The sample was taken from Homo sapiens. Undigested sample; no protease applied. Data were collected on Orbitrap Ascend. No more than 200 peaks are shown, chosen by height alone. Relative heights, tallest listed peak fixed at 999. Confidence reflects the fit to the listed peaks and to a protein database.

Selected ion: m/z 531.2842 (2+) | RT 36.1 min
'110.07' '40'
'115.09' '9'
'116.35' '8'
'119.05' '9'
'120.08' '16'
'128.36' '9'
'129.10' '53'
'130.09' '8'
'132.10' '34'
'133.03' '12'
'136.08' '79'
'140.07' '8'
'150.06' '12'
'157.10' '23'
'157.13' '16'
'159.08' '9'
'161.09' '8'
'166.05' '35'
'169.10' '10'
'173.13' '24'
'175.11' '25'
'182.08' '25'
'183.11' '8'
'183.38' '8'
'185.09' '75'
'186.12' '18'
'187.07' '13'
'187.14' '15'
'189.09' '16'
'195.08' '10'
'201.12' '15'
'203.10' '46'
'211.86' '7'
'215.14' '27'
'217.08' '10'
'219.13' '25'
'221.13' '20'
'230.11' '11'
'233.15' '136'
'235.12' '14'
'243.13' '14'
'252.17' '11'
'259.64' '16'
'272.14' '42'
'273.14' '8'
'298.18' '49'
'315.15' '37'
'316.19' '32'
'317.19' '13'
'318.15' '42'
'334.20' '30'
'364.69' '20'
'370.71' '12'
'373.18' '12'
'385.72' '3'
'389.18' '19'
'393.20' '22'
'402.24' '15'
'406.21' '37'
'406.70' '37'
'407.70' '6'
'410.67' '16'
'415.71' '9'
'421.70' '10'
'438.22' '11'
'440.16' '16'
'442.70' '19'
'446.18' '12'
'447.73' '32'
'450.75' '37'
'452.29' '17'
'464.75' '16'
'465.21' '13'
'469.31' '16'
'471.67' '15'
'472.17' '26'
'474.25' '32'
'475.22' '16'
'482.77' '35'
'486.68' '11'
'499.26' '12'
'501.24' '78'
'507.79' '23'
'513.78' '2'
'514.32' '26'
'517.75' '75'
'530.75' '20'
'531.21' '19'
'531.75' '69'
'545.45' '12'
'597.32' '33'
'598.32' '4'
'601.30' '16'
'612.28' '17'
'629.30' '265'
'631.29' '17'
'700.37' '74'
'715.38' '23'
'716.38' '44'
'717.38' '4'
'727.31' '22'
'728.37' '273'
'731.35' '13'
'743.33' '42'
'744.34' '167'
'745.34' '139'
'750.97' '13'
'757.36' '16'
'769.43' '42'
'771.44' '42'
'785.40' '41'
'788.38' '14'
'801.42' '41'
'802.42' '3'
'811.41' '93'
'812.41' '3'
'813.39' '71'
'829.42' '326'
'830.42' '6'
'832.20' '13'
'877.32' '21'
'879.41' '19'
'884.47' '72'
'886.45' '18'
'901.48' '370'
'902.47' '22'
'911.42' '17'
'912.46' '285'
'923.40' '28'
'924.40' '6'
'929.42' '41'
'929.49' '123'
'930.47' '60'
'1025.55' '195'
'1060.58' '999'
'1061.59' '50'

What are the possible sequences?
#1 RDTQQVTTL [almost certain, 99%]

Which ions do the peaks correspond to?
- y1, 132.10
- y2-H2O, 215.14
- y2, 233.15
- b2, 272.14
- b2 isotope, 273.14
- b5++, 315.15
- y3-H2O, 316.19
- y3-H2O isotope, 317.19
- y3, 334.20
- b6++, 364.69
- b7-H2O++, 406.21
- b7-NH3++, 406.70
- b4, 501.24
- a5, 601.30
- b5-NH3, 612.28
- b5, 629.30
- a6, 700.37
- b6, 728.37
- b7-H2O, 811.41
- b7-H2O isotope, 812.41
- b7, 829.42
- b7 isotope, 830.42
- a8, 902.47
- b8-H2O, 912.46
- b8, 930.47

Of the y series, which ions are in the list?
y1, y2 and y3.

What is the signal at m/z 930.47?
m/z 930.47 is b8: the first 8 residues (RDTQQVTT), charge 1+.